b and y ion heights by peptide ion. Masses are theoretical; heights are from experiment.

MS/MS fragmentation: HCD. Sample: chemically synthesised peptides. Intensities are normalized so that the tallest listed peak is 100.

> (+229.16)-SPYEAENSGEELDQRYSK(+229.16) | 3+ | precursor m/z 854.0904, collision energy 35
317.2022	40% = b1+;
376.2757	19% = y1+;
455.7690	100% = y5++;
463.3078	15% = y2+;
569.8245	9% = y7++;
577.3184	9% = b3+;
626.3711	21% = y3+;
634.3458	9% = y8++;
706.3609	21% = b4+;
727.3779	4% = y10++;
770.8939	4% = y11++;
777.3980	13% = b5+;
827.9153	13% = y12++;
892.4366	6% = y13++;
906.4406	15% = b6+;
910.5308	19% = y5+;
927.9552	15% = y14++;
992.4765	11% = y15++;
1020.4836	9% = b7+;
1025.5577	2% = y6+;
1074.0082	6% = y16++;
1107.5156	4% = b8+;
1122.5345	32% = y17++;
1138.6418	2% = y7+;
1164.5371	2% = b9+;
1267.6843	4% = y8+;
1293.5796	6% = b10+;
1422.6222	4% = b11+;
1453.7484	4% = y10+;
1540.7805	4% = y11+;
1650.7333	13% = b13+;
1654.8234	2% = y12+;
1854.9031	2% = y14+

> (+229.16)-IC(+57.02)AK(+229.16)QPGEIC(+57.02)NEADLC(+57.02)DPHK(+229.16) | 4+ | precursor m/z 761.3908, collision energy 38
257.1710	75% = y2++;
305.6974	92% = y3++;
343.2543	17% = b1+;
363.2108	2% = y4++;
376.2757	94% = y1+;
443.2261	7% = y5++;
466.2936	15% = b4++;
499.7682	9% = y6++;
503.2849	5% = b2+;
513.3347	43% = y2+;
530.3229	66% = b5++;
574.3220	5% = b3+;
578.8493	3% = b6++;
592.8002	2% = y8++;
607.3600	12% = b7++;
610.3874	100% = y3+;
671.8813	73% = b8++;
725.4144	9% = y4+;
728.4233	37% = b9++;
808.4387	20% = b10++;
865.4601	17% = b11++;
885.4450	9% = y5+;
929.9814	18% = b12++;
965.5000	5% = b13++;
998.5291	5% = y6+;
1023.0134	31% = b14++;
1059.6385	12% = b5+;
1113.5560	3% = y7+;
1217.0842	5% = b17++

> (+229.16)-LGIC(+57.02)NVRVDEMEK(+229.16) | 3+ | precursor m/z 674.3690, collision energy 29
343.2543	39% = b1+;
376.2757	79% = y1+;
400.2757	22% = b2+;
505.3183	31% = y2+;
513.3598	33% = b3+;
521.8051	22% = b7++;
568.3026	6% = y7++;
617.8368	7% = y8++;
628.8528	100% = b9++;
636.3588	34% = y3+;
673.3904	18% = b4+;
693.3741	16% = b10++;
754.8736	8% = y10++;
765.4014	51% = y4+;
787.4333	40% = b5+;
823.4156	16% = b12++;
839.9263	41% = y12++;
880.4283	31% = y5+;
886.5018	19% = b6+;
979.4968	25% = y6+

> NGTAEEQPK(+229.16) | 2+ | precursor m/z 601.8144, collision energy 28
273.1194	11% = b3+;
344.1565	6% = b4+;
376.2757	10% = y1+;
473.1991	7% = b5+;
473.3285	100% = y2+;
601.3871	15% = y3+;
730.3002	11% = b7+;
730.4297	20% = y4+;
859.4723	12% = y5+;
930.5094	13% = y6+

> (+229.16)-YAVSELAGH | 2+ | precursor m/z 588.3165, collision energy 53
156.0768	100% = y1+;
213.0982	26% = y2+;
284.1353	3% = y3+;
393.2336	62% = b1+;
464.2707	80% = b2+;
563.3391	41% = b3+;
650.3711	29% = b4+;
779.4137	10% = b5+